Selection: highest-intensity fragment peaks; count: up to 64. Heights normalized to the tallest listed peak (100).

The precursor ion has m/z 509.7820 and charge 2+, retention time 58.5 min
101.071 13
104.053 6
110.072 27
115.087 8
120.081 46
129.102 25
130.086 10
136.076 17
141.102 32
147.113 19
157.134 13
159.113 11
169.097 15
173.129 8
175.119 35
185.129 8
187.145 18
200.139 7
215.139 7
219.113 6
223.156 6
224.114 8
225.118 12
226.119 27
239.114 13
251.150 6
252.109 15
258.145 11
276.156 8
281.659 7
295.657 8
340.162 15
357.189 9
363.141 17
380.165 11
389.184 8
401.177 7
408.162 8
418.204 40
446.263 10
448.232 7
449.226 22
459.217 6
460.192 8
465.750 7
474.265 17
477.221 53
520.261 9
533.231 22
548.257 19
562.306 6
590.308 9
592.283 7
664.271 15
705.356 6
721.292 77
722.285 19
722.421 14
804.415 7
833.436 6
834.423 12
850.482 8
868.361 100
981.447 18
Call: APQYLAVEK
Reliability: 99%
Other candidates: none in contention
Modified residues: none; Chemical formula: C47H75N11O14; Theoretical neutral mass: 1017.5495 Da; Backbone bonds with an ion: 6 of 8; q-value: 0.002; Protein match: Mitochondrial 3-ketoacyl-coa thiolase (DPMN_008950, A0A9D4N0A8); Residues: 327-335; Precursor neutral mass: 1017.549 Da; Termini: one end was not made by the enzyme
Ion assignments:
- 141.102: a2
- 129.102: y1-H2O
- 147.113: y1
- 474.265: y8^2
- 136.076: imm. Y
- 169.097: b2
- 722.421: y6
- 101.071: imm. Q
- 258.145: y2-H2O
- 446.263: y4
- 130.086: y1-NH3
- 276.156: y2
- 850.482: y7
- 465.750: y8-NH3^2
- 833.436: y7-NH3

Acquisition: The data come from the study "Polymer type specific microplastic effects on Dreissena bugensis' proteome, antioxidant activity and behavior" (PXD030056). organism=Dreissena rostriformis bugensis. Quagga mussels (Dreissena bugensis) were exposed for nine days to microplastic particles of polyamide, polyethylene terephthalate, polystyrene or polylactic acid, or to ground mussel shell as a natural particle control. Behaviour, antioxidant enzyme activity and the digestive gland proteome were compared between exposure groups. Recorded for this sample: material: digestive gland. Digestion was done with trypsin. Acquired on Q Exactive HF-X.